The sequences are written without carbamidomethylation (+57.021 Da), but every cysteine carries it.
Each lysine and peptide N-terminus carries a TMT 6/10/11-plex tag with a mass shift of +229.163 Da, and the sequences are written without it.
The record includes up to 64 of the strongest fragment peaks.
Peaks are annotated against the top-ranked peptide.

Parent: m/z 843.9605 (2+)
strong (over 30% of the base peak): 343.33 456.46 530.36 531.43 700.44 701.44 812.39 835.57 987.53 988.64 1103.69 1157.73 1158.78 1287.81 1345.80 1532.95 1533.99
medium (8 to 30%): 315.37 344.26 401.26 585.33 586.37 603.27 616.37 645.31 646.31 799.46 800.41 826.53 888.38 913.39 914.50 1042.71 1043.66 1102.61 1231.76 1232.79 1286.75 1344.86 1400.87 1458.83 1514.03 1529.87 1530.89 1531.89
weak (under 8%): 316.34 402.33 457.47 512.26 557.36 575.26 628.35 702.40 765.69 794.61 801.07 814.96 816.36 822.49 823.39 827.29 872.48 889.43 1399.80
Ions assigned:
- 401.26: y3+
- 530.36: y4+
- 645.31: y5+
- 888.38: y7+
- 987.53: y8+
- 1102.61: y9+
- 1231.76: y10+
- 616.37: y10++
- 1344.86: y11+
- 343.33: b1+
- 456.46: b2+
- 585.33: b3+
- 700.44: b4+
- 799.46: b5+
- 1042.71: b7+
- 1157.73: b8+
- 1286.75: b9+
- 1399.80: b10+
- 512.26: y4-H2O+
- 628.35: y5-NH3+
- 315.37: a1+
- 557.36: a3+
- 457.47: b2+ isotope
- 646.31: y5+ isotope
- 701.44: b4+ isotope
- 800.41: b5+ isotope
- 889.43: y7+ isotope
Best match: LLEDVNEDELLR
Match confidence: very high
Elemental formula: C70[13C]4H124N17[15N]O26 | Monoisotopic mass: 1685.9039 Da | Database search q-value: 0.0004 | Protein match: DEAD-box ATP-dependent RNA helicase 36 (PAPYR_1200, A0ABQ8UUC5) | Location: 497-508 | Protein's organism: Paratrimastix pyriformis | Measured neutral mass: 1685.906 Da | Residues the ladder does not order: N6-E7, L11-R12

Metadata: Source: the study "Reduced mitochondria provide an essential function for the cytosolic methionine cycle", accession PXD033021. Sample from Paratrimastix pyriformis. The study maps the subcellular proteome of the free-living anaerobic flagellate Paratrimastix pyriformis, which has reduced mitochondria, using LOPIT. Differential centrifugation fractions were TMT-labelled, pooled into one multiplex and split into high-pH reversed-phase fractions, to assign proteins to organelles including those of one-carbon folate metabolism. The sample: material: cells; tmt channels: differential centrifugation subcellular fractions (LOPIT). Protein cleavage by trypsin. Instrument and fragmentation method: Orbitrap Fusion, CID. Expect fragment mass errors of up to 0.5 m/z.